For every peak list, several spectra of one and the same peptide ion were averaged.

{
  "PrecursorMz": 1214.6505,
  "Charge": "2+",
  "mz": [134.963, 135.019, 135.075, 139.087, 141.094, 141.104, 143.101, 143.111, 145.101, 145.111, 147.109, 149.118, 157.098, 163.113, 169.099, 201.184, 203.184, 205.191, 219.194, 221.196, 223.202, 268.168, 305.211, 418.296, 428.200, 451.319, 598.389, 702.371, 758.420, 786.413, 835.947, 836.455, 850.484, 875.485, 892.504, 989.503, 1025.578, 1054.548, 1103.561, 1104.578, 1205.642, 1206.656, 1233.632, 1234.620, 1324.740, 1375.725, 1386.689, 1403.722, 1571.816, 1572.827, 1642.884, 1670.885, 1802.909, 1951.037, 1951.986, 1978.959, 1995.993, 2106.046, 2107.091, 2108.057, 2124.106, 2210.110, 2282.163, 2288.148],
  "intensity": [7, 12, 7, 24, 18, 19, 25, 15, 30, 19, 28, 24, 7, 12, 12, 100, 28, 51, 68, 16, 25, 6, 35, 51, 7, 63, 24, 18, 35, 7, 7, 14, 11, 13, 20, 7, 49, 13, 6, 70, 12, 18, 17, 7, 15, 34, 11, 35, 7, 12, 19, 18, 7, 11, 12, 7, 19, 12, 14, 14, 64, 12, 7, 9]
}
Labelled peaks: GIP internal (268.168) | whole tag (305.211) | b1 (418.296) | PAVC(cam) internal (428.200) | y1 (451.319) | y2 (598.389) | b10(2+) (702.371) | y3 (758.420) | b12(2+) (786.413) | b13(2+) (835.947) | b13(2+) M+1 (836.455) | b5 (892.504) | b15(2+) (989.503) | y6 (1025.578) | b7 (1104.578) | prec-H2O(2+) (1205.642) | b8 (1233.632) | b8 M+1 (1234.620) | y9 (1324.740) | a10 (1375.725) | b10-NH3 (1386.689) | b10 (1403.722) | b12 (1571.816) | b12 M+1 (1572.827) | a13 (1642.884) | b13 (1670.885)
Peptide: (itraq8)-IC(cam)TGRPDEGIPAVC(cam)FK(itraq8), probability 99%
Calculated mass: 2427.2864 Da
Residues the ladder does not order: C2-R5, P6-D7, G9-I10, P11-A12

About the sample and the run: Species: Escherichia coli. Ion dissociation was performed by HCD.